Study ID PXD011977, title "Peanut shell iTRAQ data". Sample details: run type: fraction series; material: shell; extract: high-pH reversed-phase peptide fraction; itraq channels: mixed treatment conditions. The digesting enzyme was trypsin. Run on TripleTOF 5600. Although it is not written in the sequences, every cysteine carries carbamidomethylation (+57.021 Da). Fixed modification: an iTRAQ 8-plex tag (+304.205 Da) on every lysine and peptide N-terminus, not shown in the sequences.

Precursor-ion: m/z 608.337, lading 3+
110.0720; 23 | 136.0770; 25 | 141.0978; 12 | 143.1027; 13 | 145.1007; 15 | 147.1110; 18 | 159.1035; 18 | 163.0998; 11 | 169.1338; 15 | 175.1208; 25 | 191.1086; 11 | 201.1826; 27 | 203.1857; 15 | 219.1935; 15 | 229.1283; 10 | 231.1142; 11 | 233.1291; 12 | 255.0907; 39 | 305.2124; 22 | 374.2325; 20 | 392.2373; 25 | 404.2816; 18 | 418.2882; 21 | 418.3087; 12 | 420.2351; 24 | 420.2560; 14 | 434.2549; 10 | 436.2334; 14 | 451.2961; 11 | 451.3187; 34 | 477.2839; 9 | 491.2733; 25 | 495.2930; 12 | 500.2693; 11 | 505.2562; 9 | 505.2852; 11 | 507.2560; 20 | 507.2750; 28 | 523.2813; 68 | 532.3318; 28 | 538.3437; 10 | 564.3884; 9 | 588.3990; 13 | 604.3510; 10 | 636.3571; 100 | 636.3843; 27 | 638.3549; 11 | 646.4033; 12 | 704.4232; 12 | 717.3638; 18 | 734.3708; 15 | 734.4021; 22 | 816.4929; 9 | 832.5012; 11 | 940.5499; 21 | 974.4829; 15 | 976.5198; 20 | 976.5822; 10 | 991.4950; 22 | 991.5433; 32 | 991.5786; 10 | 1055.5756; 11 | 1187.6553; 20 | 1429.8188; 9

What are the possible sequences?
SMLPVSGINIAFNR (0.99)

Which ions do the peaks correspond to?
m/z 175.1208: y1+
m/z 392.2373: b1+
m/z 434.2549: y12+++
m/z 436.2334: y3+
m/z 495.2930: a2+
m/z 505.2852: b2-H2O+
m/z 507.2750: y4+
m/z 523.2813: b2+
m/z 636.3571: b3+
m/z 717.3638: y6-NH3+
m/z 734.4021: y6+
m/z 832.5012: b5+
m/z 991.5433: y9+
m/z 1187.6553: y11+